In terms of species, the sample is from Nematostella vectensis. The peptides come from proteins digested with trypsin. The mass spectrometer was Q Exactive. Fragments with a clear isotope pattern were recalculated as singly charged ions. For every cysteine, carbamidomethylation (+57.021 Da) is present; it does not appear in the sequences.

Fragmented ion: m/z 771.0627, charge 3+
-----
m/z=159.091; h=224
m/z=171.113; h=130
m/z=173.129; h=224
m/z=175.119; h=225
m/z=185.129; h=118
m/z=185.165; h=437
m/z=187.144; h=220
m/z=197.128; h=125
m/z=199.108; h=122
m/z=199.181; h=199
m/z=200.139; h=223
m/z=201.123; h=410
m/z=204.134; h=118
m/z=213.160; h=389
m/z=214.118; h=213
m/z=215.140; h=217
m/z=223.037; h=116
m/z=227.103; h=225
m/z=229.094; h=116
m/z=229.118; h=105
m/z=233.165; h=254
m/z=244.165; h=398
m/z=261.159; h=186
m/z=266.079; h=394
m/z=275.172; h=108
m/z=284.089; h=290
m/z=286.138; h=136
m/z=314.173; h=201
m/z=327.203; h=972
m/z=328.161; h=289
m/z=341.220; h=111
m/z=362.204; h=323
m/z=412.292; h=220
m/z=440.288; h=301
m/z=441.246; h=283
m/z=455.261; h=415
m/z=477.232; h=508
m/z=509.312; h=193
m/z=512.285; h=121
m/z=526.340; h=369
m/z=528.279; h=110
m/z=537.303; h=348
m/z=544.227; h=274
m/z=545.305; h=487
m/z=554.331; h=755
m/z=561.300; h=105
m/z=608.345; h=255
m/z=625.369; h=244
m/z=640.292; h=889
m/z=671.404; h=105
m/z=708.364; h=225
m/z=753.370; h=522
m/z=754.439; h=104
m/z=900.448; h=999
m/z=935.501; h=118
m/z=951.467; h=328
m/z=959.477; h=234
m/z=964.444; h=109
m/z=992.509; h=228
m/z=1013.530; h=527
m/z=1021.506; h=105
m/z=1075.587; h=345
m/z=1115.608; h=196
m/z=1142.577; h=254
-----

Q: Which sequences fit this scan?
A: LVNIPETTDSVELFLYDSAGK (99%)

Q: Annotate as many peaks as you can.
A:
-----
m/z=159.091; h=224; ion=none
m/z=171.113; h=130; ion=none
m/z=173.129; h=224; ion=none
m/z=175.119; h=225; ion=none
m/z=185.129; h=118; ion=none
m/z=185.165; h=437; ion=a(2)
m/z=187.144; h=220; ion=none
m/z=197.128; h=125; ion=none
m/z=199.108; h=122; ion=none
m/z=199.181; h=199; ion=none
m/z=200.139; h=223; ion=none
m/z=201.123; h=410; ion=none
m/z=204.134; h=118; ion=y(2)
m/z=213.160; h=389; ion=b(2)
m/z=214.118; h=213; ion=none
m/z=215.140; h=217; ion=none
m/z=223.037; h=116; ion=none
m/z=227.103; h=225; ion=none
m/z=229.094; h=116; ion=none
m/z=229.118; h=105; ion=none
m/z=233.165; h=254; ion=none
m/z=244.165; h=398; ion=none
m/z=261.159; h=186; ion=none
m/z=266.079; h=394; ion=none
m/z=275.172; h=108; ion=y(3)
m/z=284.089; h=290; ion=none
m/z=286.138; h=136; ion=none
m/z=314.173; h=201; ion=none
m/z=327.203; h=972; ion=b(3)
m/z=328.161; h=289; ion=none
m/z=341.220; h=111; ion=none
m/z=362.204; h=323; ion=y(4)
m/z=412.292; h=220; ion=a(4)
m/z=440.288; h=301; ion=b(4)
m/z=441.246; h=283; ion=none
m/z=455.261; h=415; ion=none
m/z=477.232; h=508; ion=y(5)
m/z=509.312; h=193; ion=none
m/z=512.285; h=121; ion=none
m/z=526.340; h=369; ion=none
m/z=528.279; h=110; ion=none
m/z=537.303; h=348; ion=internal LFLY
m/z=544.227; h=274; ion=internal PETTD
m/z=545.305; h=487; ion=none
m/z=554.331; h=755; ion=none
m/z=561.300; h=105; ion=none
m/z=608.345; h=255; ion=none
m/z=625.369; h=244; ion=none
m/z=640.292; h=889; ion=y(6)
m/z=671.404; h=105; ion=none
m/z=708.364; h=225; ion=none
m/z=753.370; h=522; ion=y(7)
m/z=754.439; h=104; ion=none
m/z=900.448; h=999; ion=y(8)
m/z=935.501; h=118; ion=none
m/z=951.467; h=328; ion=none
m/z=959.477; h=234; ion=none
m/z=964.444; h=109; ion=none
m/z=992.509; h=228; ion=none
m/z=1013.530; h=527; ion=y(9)
m/z=1021.506; h=105; ion=none
m/z=1075.587; h=345; ion=none
m/z=1115.608; h=196; ion=none
m/z=1142.577; h=254; ion=y(10)
-----

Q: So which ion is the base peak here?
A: m/z 900.448, ion y(8), the last 8 residues (FLYDSAGK), charge 1+.